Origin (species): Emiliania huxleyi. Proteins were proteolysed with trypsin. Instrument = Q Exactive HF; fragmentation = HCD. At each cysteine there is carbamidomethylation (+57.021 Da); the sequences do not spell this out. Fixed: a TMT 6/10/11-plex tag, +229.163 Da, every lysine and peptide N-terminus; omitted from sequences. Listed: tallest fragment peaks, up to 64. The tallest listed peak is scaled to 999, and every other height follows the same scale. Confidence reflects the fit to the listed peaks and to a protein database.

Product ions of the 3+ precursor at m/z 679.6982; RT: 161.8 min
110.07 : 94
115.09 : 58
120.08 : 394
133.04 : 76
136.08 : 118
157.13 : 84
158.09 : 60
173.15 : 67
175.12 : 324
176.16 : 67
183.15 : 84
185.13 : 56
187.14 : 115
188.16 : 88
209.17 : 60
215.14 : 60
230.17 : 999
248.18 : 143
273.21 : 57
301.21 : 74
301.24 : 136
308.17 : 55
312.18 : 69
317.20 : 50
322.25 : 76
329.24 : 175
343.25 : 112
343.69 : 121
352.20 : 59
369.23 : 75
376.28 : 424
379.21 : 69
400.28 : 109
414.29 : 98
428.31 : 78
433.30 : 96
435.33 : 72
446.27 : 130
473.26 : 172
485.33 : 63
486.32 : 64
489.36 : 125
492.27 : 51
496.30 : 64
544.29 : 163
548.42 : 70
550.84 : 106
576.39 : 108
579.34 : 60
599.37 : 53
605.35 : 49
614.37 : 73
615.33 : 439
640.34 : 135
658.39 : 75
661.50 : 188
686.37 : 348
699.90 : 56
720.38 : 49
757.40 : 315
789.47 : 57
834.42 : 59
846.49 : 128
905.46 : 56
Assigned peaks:
175.12	y1 +R
312.18	y2 +H
496.30	y4 +AL
301.21	b1 +A
473.26	b3 +GD
544.29	b4 +A
615.33	b5 +A
686.37	b6 +A
757.40	b7 +A
158.09	y1-NH3
579.34	y5-CH4SO
789.47	y7-CH4SO
846.49	y8-CH4SO
273.21	a1
110.07	Imm-H
230.17	whole tag
Candidates:
1. AGDAAAALAADGPLM(ox)ALHR (99%)
Elemental formula: C84[13C]4H146N25[15N]O27S; Bond coverage: 9 of 18; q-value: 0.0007; Residues whose order the peaks leave open: G2-D3, L8-M15, A16-L17
Further peaks fit a co-eluting peptide: DFLDNAFCGQPSSPPR (3+), giving y3 369.23, b2 492.27, b3 605.35, y6 640.34, b4 720.38, b5 834.42, b6 905.46